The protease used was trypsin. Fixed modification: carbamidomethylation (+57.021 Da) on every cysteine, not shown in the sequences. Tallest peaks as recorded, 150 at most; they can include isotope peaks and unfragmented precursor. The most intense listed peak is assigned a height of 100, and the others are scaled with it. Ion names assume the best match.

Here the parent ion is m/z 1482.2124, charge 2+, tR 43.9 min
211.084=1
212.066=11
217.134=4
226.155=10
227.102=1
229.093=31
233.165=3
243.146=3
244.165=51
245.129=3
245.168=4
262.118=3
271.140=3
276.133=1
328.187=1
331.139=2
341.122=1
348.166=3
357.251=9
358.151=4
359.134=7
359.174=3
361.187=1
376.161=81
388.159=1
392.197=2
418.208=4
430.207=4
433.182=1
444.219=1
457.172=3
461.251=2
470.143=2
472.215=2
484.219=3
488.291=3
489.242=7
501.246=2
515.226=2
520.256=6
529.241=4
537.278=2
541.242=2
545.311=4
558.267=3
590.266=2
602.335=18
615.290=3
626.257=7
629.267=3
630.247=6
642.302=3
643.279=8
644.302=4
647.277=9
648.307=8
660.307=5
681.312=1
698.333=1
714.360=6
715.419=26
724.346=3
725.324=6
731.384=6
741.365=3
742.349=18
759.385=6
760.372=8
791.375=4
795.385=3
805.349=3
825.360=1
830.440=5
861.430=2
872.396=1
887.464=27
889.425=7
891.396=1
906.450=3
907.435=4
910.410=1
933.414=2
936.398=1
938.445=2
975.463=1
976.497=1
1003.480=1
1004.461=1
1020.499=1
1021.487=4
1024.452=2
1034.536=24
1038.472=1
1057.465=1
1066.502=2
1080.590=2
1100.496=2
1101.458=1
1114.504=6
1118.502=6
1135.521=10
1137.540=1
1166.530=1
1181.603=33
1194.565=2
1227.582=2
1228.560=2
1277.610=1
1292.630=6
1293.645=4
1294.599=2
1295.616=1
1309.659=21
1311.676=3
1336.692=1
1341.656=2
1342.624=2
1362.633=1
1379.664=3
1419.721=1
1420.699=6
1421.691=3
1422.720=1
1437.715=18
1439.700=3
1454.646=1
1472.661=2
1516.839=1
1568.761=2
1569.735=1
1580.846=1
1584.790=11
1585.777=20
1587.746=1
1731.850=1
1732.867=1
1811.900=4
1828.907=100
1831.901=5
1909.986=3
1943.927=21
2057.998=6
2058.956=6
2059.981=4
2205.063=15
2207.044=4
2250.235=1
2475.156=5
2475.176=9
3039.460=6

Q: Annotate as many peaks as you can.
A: 244.165 y(2), 357.251 y(3), 488.291 y(4), 545.311 y(5), 602.335 y(6), 715.419 y(7), 830.440 y(8), 887.464 y(9), 1034.536 y(10), 1181.603 y(11), 1309.659 y(12), 1437.715 y(13), 1584.790 y(14), 1731.850 y(15), 1828.907 y(16), 1943.927 y(17), 2057.998 y(18), 2205.063 y(19), 2475.176 y(23), 229.093 b(2), 376.161 b(3), 489.242 b(4), 660.307 b(7), 759.385 b(8), 906.450 b(9), 1020.499 b(10), 1135.521 b(11), 226.155 y(2)-18, 1292.630 y(12)-17, 1419.721 y(13)-18, 1420.699 y(13)-17, 1811.900 y(16)-17, 211.084 b(2)-18, 212.066 b(2)-17, 358.151 b(3)-18, 359.134 b(3)-17, 472.215 b(4)-17, 529.241 b(5)-17, 642.302 b(7)-18, 643.279 b(7)-17, 741.365 b(8)-18, 742.349 b(8)-17, 889.425 b(9)-17, 1003.480 b(10)-17, 1118.502 b(11)-17, 1362.633 b(13)-17, 2058.956 b(18)-18, 348.166 a(3), 461.251 a(4), 731.384 a(8), 217.134 internal PF-28, 245.129 internal PF, 262.118 internal NF, 271.140 internal GGGV, 276.133 internal FQ, 359.174 internal LGGM, 361.187 internal VFN, 392.197 internal PFF, 418.208 internal GVFN, 520.256 internal PFFQ, 795.385 internal PFFQQF, 245.168 y(2) isotope, 1421.691 y(13)-17 isotope, 1732.867 y(15) isotope

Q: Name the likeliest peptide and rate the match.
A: NNFIGGGVFNDPFFQQFFGDLGGMIPK [very high, 99%]

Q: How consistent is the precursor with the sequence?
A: From the calculated m/z, 1482.2129, an error of -0.3 ppm follows.

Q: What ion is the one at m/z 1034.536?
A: For m/z 1034.536, the assignment is y(10): the last 10 residues (FGDLGGMIPK), charge 1+.

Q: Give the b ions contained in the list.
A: b2, b3, b4, b7, b8, b9, b10 and b11.

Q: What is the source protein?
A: HtrA (htrA, A0A5P6A7K8, Helicobacter pylori), residues 67 to 93 (not unique: other genes encoding it, 24).